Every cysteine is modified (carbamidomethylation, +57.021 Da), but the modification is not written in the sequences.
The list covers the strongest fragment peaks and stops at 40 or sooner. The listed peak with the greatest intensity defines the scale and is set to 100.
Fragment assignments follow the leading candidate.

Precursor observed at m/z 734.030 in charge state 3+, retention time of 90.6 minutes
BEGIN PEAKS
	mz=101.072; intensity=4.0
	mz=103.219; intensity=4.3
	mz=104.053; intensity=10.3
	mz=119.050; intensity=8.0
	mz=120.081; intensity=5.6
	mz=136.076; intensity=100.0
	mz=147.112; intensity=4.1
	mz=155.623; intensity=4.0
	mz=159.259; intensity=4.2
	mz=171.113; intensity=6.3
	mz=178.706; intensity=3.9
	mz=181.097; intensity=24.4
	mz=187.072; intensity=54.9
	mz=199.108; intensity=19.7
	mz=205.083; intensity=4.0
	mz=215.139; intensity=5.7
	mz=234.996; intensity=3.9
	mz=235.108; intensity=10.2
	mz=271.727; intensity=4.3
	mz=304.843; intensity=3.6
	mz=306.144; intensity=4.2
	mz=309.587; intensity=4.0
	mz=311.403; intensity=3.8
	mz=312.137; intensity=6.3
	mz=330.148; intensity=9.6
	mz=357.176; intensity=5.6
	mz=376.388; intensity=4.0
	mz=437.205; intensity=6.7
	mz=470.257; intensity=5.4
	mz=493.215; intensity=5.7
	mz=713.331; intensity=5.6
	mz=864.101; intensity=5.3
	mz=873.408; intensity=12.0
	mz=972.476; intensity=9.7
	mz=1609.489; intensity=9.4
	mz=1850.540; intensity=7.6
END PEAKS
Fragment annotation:
205.083,y2 +EG
357.176,b3 +QDL
470.257,b4 +I
873.408,b8
972.476,b9 +V
187.072,y2-H2O
101.072,a1
171.113,internal AV
181.097,internal PT-H2O
199.108,internal PT
215.139,internal IT
235.108,internal YA
306.144,internal YAA
312.137,internal PTM-H2O
330.148,internal PTM
104.053,imm(M)
136.076,imm(Y)
Sequence: QDLITCAAVYAALPTMYIEG, 90%
Chemical formula: C98H154N22O31S2
Intensity explained: 75%
Cleavages seen: 5 of 19
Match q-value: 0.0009
Protein match: Putative peptidase (ygeY, A0A0B7GUD4)
Precursor neutral mass: 2199.068 Da
Residues the ladder does not order: Q1-L3, T5-A8, Y10-I18, E19-G20

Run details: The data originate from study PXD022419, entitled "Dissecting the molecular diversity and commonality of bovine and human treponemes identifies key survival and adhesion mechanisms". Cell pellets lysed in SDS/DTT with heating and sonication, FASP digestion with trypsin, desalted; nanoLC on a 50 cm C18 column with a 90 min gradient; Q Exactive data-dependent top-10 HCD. Sample details: material: cell pellet. Protease used: trypsin. Mass spectrometer: Q Exactive.